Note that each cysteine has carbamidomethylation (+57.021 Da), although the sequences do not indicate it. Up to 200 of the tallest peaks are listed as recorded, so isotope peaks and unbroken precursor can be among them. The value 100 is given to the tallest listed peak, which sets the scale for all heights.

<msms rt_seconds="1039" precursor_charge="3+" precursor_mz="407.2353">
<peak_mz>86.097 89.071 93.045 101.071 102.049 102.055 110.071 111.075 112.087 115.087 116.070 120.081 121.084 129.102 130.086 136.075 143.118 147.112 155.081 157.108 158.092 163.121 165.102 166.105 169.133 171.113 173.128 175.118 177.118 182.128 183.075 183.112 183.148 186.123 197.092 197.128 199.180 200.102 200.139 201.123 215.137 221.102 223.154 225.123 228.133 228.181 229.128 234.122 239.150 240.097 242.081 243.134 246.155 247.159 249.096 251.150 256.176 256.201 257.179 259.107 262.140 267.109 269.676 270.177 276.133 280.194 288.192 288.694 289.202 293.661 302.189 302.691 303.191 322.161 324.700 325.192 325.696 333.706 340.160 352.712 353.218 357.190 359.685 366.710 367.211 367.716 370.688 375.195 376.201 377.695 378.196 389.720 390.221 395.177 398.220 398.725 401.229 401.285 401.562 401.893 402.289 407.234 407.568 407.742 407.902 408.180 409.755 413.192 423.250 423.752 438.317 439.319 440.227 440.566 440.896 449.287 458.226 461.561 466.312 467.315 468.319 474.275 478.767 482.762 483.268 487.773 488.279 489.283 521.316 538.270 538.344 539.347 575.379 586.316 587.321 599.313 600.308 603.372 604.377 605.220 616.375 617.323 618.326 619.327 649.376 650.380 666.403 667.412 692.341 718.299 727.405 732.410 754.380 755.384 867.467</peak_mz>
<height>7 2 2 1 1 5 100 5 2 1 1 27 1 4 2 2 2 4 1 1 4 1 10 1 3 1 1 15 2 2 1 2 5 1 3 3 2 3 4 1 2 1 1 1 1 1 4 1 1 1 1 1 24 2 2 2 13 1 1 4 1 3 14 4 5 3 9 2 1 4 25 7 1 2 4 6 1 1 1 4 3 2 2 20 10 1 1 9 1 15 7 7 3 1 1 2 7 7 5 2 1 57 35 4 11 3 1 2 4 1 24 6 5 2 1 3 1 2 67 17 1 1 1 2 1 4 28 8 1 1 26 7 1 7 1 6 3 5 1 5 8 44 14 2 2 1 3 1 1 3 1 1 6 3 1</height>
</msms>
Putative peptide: RVPLHELEAR
Estimated confidence: near certain
Modifications: none; Backbone bonds with an ion: 8 of 9; Precursor neutral mass: 1218.684 Da; Order not fixed by the main ion series: R1-V2
Labelled peaks:
mz,ion
175.118,y1
246.155,y2
375.195,y3
488.279,y4
617.323,y5
754.380,y6
377.695,y6++
867.467,y7
482.762,y8++
256.176,b2
177.118,b3++
466.312,b4
603.372,b5
302.189,b5++
732.410,b6
366.710,b6++
423.250,b7++
487.773,b8++
157.108,y1-H2O
158.092,y1-NH3
229.128,y2-NH3
357.190,y3-H2O
599.313,y5-H2O
239.150,b2-NH3
120.081,b2-NH3++
449.287,b4-NH3
478.767,b8-H2O++
228.181,a2
438.317,a4
575.379,a5
401.229,prec-H2O+++
407.234,prec+++
169.133,internal VP-CO
197.128,internal VP
215.137,internal EL-CO
223.154,internal LH-CO
225.123,internal EL-H2O
243.134,internal EL
249.096,internal HE-H2O
251.150,internal LH
267.109,internal HE
86.097,immonium L/I
102.055,immonium E
110.071,immonium H
112.087,immonium R-NH3
111.075,immonium H 13C
247.159,y2 13C
257.179,b2 13C
302.691,b5++ 13C
303.191,b5++ 13C2
367.211,b6++ 13C
367.716,b6++ 13C2
376.201,y3 13C
378.196,y6++ 13C
401.562,prec-H2O+++ 13C
401.893,prec-H2O+++ 13C2
407.568,prec+++ 13C
407.902,prec+++ 13C2
423.752,b7++ 13C
439.319,a4 13C
467.315,b4 13C
468.319,b4 13C2
483.268,y8++ 13C
489.283,y4 13C
604.377,b5 13C
618.326,y5 13C
619.327,y5 13C2
755.384,y6 13C

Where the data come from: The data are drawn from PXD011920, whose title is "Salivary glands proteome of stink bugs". Experimental condition: material: salivary glands (mature females); extract: soluble protein, trypsin digest. Protease: trypsin. Acquired on Q Exactive Plus.